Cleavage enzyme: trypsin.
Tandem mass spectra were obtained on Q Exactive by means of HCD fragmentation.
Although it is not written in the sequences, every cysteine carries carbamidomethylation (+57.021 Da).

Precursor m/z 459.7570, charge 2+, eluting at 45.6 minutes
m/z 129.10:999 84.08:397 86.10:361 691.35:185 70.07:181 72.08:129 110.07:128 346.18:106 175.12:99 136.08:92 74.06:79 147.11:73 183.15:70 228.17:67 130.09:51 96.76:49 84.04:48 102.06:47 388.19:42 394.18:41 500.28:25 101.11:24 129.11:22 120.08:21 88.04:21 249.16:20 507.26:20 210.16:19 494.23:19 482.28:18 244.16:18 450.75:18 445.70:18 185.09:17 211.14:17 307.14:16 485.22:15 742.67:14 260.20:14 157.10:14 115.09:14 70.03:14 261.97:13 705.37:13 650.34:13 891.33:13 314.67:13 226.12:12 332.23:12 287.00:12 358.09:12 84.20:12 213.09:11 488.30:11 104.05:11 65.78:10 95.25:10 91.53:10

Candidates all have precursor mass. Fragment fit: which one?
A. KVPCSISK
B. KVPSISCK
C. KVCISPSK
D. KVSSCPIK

B, peptide KVPSISCK. A count of matched b and y ions gives 4 for A, 7 for B, 4 for C and 5 for D.

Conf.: 99%
Annotation: y1-H2O 129.10; immonium K-NH3 84.08; immonium L/I 86.10; y6 691.35; immonium P 70.07; immonium V 72.08; y6++ 346.18; y1 147.11; b2 228.17; y1-NH3 130.09; y3 394.18; a1 101.11; y4 507.26; b2-H2O 210.16; p-H2O++ 450.75; b2-NH3 211.14; y2 307.14